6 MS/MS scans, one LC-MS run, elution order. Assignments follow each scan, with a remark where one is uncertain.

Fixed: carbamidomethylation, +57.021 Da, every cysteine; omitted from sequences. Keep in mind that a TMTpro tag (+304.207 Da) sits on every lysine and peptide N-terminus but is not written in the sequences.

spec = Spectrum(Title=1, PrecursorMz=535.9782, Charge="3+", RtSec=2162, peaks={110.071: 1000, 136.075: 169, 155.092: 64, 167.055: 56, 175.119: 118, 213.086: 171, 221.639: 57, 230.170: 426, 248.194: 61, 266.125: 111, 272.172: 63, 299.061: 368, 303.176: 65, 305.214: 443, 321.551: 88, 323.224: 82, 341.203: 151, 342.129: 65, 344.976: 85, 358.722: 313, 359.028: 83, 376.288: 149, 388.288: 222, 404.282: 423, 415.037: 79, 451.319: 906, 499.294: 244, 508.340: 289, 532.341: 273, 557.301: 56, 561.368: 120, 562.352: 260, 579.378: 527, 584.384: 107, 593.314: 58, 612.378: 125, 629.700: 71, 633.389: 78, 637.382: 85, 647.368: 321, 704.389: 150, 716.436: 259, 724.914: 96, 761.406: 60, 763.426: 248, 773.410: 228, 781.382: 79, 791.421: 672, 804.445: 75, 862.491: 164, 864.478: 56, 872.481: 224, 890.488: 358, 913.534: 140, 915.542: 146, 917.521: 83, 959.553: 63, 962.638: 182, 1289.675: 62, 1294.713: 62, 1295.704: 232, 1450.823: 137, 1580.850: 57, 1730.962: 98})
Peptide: VQN(+0.98)GSVHQK
Reliability: 0.99
Peak identities: y1 = 451.319 | y2 = 579.378 | y3 = 716.436 | y3 2+ = 358.722 | y6 = 959.553 | b1 = 404.282 | b2 = 532.341 | b3 = 647.368 | b4 = 704.389 | b5 = 791.421 | b6 = 890.488 | y2-H2O = 561.368 | y2-NH3 = 562.352 | y8-NH3 2+ = 593.314 | b5-H2O = 773.410 | b6-H2O = 872.481 | a1 = 376.288 | a5 = 763.426 | a6 = 862.491 | int HQ = 266.125 | imm(H) = 110.071 | cleaved tag = 305.214

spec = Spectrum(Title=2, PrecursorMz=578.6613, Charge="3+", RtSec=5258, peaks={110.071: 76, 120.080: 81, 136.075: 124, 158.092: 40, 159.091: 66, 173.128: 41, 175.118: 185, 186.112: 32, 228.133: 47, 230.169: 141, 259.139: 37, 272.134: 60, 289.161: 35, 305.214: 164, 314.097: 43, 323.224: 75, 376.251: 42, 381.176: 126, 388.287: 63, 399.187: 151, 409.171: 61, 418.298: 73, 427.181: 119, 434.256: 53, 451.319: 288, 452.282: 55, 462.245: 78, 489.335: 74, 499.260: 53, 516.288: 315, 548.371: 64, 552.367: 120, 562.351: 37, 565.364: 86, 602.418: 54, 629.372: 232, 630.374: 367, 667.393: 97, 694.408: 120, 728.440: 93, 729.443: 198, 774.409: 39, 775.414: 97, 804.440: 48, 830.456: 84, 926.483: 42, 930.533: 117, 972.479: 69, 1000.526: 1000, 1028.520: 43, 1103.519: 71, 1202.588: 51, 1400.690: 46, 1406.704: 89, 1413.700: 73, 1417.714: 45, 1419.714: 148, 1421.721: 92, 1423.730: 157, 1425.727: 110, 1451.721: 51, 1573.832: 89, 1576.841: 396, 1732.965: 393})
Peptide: unknown

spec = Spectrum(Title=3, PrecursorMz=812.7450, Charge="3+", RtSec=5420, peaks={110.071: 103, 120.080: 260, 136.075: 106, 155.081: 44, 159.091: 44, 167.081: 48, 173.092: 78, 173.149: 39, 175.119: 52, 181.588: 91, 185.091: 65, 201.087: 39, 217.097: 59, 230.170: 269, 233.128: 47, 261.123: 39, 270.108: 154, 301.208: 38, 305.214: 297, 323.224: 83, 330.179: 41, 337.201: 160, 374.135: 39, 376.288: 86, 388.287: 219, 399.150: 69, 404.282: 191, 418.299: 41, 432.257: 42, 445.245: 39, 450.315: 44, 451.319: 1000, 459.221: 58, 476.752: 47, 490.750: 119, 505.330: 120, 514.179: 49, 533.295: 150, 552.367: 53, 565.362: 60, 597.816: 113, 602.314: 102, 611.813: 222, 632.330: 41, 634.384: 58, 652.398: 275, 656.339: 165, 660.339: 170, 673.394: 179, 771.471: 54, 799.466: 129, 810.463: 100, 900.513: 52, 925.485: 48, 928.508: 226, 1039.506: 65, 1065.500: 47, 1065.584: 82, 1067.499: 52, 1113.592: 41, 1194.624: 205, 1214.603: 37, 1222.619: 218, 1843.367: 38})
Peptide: VTFFEPSPGDEN(+0.98)GTSNK at M+1
Reliability: 0.90
Peak identities: y1 = 451.319 | y2 = 565.362 | y5 = 810.463 | y6 = 925.485 | b1 = 404.282 | b2 = 505.330 | b3 = 652.398 | b4 = 799.466 | b5 = 928.508 | b3-H2O = 634.384 | a1 = 376.288 | a4 = 771.471 | a5 = 900.513 | int PGD = 270.108 | int PGDE = 399.150 | int PGDEN(+0.98) = 514.179 | imm(F) = 120.080 | cleaved tag = 305.214

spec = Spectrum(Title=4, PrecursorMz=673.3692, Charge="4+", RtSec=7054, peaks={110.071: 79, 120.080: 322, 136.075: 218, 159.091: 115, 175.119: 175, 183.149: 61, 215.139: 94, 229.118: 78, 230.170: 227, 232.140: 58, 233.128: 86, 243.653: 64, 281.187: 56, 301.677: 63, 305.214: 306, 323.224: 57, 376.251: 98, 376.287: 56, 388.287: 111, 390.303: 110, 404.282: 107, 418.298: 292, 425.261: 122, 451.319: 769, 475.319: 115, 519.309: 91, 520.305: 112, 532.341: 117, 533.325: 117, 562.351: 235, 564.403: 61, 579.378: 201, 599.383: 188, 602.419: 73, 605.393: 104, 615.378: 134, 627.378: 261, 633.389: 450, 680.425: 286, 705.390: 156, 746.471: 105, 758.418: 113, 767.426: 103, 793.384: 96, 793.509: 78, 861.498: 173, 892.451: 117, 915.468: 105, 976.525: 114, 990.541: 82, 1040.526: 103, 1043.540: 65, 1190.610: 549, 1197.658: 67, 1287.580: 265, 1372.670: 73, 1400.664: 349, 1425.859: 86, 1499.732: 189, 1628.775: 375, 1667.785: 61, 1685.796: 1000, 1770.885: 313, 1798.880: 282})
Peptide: LGGTIDDCELVEGLVLTQK with a sodium ion in place of a proton (+21.982 Da); the site is not settled
Reliability: 0.90
Peak identities: y1 = 451.319 | y2 = 579.378 | y3 = 680.425 | y4 = 793.509 | b1 = 418.298 | b2 = 475.319 | b3 = 532.341 | b4 = 633.389 | b5 = 746.471 | b6 = 861.498 | b7 = 976.525 | b9 = 1287.580 | b10 = 1400.664 | b11 = 1499.732 | b12 = 1628.775 | b13 = 1685.796 | b14 = 1798.880 | y2-NH3 = 562.351 | b4-H2O = 615.378 | b13-H2O = 1667.785 | a1 = 390.303 | a4 = 605.393 | a10 = 1372.670 | a14 = 1770.885 | int TI = 215.139 | int ID = 229.118 | cleaved tag = 305.214

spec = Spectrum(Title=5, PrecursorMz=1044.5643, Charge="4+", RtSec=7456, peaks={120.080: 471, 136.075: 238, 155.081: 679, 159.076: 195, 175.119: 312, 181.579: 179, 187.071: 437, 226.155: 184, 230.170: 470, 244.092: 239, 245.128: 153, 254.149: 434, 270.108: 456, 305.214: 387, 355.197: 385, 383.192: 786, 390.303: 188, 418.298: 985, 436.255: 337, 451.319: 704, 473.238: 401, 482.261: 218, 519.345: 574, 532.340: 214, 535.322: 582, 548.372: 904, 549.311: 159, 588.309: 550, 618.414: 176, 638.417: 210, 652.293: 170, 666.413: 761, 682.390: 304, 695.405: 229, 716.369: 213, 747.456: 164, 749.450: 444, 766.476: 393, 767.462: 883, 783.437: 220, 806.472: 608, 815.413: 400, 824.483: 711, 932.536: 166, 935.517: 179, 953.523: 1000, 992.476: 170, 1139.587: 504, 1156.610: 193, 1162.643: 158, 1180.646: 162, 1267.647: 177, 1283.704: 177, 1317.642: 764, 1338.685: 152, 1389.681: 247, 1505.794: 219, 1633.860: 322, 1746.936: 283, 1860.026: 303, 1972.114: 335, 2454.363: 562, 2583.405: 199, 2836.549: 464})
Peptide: ITFTGEADQAPGVEPGDIVLLLQEKEHEVFQR at M+1
Reliability: 0.99
Peak identities: y1 = 175.119 | y4 = 549.311 | y6 = 815.413 | y9 = 1505.794 | y10 = 1633.860 | y11 = 1746.936 | y12 = 1860.026 | y18 = 2454.363 | y19 = 2583.405 | y22 = 2836.549 | b1 = 418.298 | b2 = 519.345 | b3 = 666.413 | b4 = 767.462 | b5 = 824.483 | b6 = 953.523 | b8 = 1139.587 | b9 = 1267.647 | b10 = 1338.685 | y19-NH3 2+ = 1283.704 | b4-H2O = 749.450 | b5-H2O = 806.472 | b6-H2O = 935.517 | a1 = 390.303 | a3 = 638.417 | int PG = 155.081 | int TG = 159.076 | int GE = 187.071 | int DQ = 244.092 | int PGV = 254.149 | int PGD = 270.108 | int PGVE = 383.192 | int PGDIV = 482.261 | imm(F) = 120.080 | cleaved tag = 305.214

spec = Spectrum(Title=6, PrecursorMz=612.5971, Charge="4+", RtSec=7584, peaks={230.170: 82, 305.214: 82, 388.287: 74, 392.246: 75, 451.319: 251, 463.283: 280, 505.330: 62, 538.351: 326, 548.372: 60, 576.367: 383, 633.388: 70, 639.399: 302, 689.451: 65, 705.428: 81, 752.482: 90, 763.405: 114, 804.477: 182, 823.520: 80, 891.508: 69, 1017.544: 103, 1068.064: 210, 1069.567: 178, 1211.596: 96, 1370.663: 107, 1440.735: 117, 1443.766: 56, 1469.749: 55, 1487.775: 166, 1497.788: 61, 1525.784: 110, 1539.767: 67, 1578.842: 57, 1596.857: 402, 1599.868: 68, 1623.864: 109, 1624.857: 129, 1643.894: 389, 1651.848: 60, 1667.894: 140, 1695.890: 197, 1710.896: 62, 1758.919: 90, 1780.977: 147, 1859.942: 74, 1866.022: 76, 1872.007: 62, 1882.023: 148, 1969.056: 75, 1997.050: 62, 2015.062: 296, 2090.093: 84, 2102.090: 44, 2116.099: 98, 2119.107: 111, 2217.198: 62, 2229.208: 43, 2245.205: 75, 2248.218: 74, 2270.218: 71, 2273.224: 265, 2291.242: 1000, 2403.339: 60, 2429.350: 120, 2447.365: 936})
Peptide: unknown

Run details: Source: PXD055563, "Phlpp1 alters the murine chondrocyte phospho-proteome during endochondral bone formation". The origin of the sample is Mus musculus. Experimental condition: material: chondrocytes; extract: total protein (unenriched); fraction: 03. Proteins were digested with trypsin. MS used: Orbitrap Fusion Lumos.